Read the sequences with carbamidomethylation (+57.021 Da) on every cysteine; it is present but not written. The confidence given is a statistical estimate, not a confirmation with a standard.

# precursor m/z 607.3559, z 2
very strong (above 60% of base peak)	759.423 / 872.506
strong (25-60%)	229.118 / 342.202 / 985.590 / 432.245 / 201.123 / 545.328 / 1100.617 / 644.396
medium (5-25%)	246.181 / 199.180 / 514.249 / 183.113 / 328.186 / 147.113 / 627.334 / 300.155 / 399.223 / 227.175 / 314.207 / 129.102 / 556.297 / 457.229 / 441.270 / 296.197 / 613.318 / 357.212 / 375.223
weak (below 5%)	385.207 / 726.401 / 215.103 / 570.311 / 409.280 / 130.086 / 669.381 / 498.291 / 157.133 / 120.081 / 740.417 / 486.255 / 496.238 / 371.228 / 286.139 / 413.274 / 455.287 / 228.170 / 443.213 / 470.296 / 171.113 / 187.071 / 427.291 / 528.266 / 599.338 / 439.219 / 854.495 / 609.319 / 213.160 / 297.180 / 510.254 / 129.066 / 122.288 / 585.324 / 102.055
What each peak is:
ion	m/z
imm(E)	102.055
y1-H2O	129.102
y1-NH3	130.086
y1	147.113
LG internal	171.113
GE internal	187.071
IL-CO internal	199.180
a2	201.123
VL internal	213.160
DV internal	215.103
IL internal	227.175
y2-H2O	228.170
b2	229.118
y2	246.181
GEV internal	286.139
LGE internal	300.155
a3	314.207
LDV internal	328.186
b3	342.202
y3-H2O	357.212
y3	375.223
DVLG internal	385.207
VLGE internal	399.223
a4	427.291
y4	432.245
ILDV internal	441.270
b4	455.287
DILD internal	457.229
y5	545.328
b5	570.311
y6	644.396
b6	669.381
y7	759.423
y8-H2O	854.495
y8	872.506
y9	985.590
y10	1100.617
Best hit: LDILDVLGEVK - 0.99
Formula: C55H96N12O18; Calculated monoisotopic mass: 1212.6966 Da; Intensity explained: 86%; Bonds covered: 10 of 10; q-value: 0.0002; Precursor neutral mass: 1212.697 Da; Residues whose order the peaks leave open: none

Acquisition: Sample from Homo sapiens. Recorded for this sample: material: right atrium biopsy; clinical group: mitral valve regurgitation; fraction: 1. Cleavage enzyme: trypsin. The measurements used Q Exactive as the mass spectrometer and HCD for fragmentation.